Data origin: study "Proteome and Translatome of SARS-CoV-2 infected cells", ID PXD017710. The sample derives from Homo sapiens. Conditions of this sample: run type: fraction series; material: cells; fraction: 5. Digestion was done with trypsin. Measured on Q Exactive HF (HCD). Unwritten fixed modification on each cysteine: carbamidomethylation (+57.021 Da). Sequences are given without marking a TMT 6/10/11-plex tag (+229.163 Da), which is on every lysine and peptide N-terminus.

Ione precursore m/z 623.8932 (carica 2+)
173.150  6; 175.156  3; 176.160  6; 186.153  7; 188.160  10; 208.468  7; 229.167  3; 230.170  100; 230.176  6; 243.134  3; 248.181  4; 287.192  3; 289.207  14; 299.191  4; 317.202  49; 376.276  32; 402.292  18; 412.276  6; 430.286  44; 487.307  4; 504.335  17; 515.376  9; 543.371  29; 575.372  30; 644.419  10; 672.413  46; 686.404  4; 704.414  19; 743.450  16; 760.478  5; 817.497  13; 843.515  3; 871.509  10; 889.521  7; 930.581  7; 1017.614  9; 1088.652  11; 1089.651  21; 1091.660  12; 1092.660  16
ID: SLLEAQK
How sure: weak
Lower-ranked matches: SILEAQK (weak)
Fragment ions under the best match: 376.28 = y1; 504.34 = y2; 575.37 = y3; 704.41 = y4; 817.50 = y5; 930.58 = y6; 317.20 = b1; 430.29 = b2; 543.37 = b3; 672.41 = b4; 743.45 = b5; 871.51 = b6; 487.31 = y2-NH3; 686.40 = y4-H2O; 412.28 = b2-H2O; 289.21 = a1; 402.29 = a2; 515.38 = a3; 644.42 = a4; 843.52 = a6; 243.13 = int. LE; 230.17 = cleaved tag